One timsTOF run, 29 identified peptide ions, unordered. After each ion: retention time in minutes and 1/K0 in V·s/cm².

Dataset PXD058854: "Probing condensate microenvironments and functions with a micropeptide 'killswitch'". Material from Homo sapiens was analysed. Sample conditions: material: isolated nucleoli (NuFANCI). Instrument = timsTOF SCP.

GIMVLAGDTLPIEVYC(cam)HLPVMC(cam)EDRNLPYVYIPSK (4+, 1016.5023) RT 61.0 min; 1/K0 = 1.063
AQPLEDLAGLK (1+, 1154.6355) RT 37.8 min; 1/K0 = 1.426
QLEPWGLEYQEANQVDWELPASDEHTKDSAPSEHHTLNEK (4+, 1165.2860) RT 51.2 min; 1/K0 = 1.225
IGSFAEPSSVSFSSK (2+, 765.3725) RT 34.1 min; 1/K0 = 1.007
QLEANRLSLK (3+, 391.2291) RT 22.3 min; 1/K0 = 0.700
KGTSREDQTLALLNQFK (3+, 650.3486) RT 39.0 min; 1/K0 = 0.879
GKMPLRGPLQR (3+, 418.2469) RT 18.6 min; 1/K0 = 0.731
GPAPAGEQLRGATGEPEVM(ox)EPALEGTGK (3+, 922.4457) RT 30.2 min; 1/K0 = 0.982
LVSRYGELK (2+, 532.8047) RT 17.0 min; 1/K0 = 0.896
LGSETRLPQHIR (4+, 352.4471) RT 17.3 min; 1/K0 = 0.663
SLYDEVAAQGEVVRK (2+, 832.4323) RT 32.0 min; 1/K0 = 1.114
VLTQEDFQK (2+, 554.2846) RT 20.2 min; 1/K0 = 0.868
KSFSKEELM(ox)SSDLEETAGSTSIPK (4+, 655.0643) RT 33.3 min; 1/K0 = 0.909
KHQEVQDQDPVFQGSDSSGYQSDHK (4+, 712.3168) RT 17.2 min; 1/K0 = 0.895
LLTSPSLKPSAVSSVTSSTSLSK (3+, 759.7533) RT 36.1 min; 1/K0 = 0.946
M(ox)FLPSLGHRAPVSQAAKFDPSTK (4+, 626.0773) RT 32.2 min; 1/K0 = 0.901
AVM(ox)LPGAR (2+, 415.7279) RT 20.8 min; 1/K0 = 0.754
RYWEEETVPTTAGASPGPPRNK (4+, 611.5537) RT 25.0 min; 1/K0 = 0.878
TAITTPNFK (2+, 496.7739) RT 26.1 min; 1/K0 = 0.805
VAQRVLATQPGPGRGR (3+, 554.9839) RT 13.9 min; 1/K0 = 0.820
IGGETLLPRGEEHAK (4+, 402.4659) RT 20.3 min; 1/K0 = 0.718
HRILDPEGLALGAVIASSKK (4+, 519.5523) RT 41.2 min; 1/K0 = 0.841
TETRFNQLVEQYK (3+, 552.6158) RT 30.9 min; 1/K0 = 0.773
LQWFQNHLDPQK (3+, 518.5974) RT 34.3 min; 1/K0 = 0.825
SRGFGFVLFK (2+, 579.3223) RT 43.3 min; 1/K0 = 0.884
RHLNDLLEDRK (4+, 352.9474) RT 17.6 min; 1/K0 = 0.668
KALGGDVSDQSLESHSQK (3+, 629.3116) RT 15.6 min; 1/K0 = 0.895
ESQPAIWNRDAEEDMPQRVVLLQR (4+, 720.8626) RT 40.5 min; 1/K0 = 0.908
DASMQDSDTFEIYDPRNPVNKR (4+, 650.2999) RT 33.8 min; 1/K0 = 0.842